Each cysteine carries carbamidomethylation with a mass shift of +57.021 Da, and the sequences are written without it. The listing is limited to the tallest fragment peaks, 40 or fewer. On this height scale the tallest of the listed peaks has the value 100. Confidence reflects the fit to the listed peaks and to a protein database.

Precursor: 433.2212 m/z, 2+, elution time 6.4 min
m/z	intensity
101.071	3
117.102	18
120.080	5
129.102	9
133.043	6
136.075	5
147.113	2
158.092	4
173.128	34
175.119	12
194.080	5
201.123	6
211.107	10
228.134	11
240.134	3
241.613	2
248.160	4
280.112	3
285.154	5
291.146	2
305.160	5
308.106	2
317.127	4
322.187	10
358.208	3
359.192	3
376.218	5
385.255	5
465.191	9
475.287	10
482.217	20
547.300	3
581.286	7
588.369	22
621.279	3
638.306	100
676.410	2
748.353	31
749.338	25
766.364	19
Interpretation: VQGVCFR
Posterior probability: 99%
Modifications: only the fixed ones
Chemical formula: C37H60N12O10S
Calculated mass: 864.4276 Da
Precursor mass error: +0.3 ppm
Bonds covered: 6 of 6
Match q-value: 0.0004
Neutral mass: 864.428 Da
Labelled peaks: 101.07 immonium Q; 120.08 immonium F; 133.04 immonium C(cam); 158.09 y1-NH3; 175.12 y1; 211.11 b2-NH3; 228.13 b2; 280.11 internal CF-CO; 285.15 b3; 291.15 y4 2+; 305.16 y2-NH3; 308.11 internal CF; 317.13 internal GVC; 322.19 y2; 465.19 y3-NH3; 482.22 y3; 581.29 y4; 621.28 y5-NH3; 638.31 y5; 749.34 y6-NH3; 766.36 y6

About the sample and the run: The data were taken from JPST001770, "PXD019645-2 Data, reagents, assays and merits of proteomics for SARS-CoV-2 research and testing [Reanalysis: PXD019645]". Digest: trypsin. The instrument used was Orbitrap Fusion Lumos.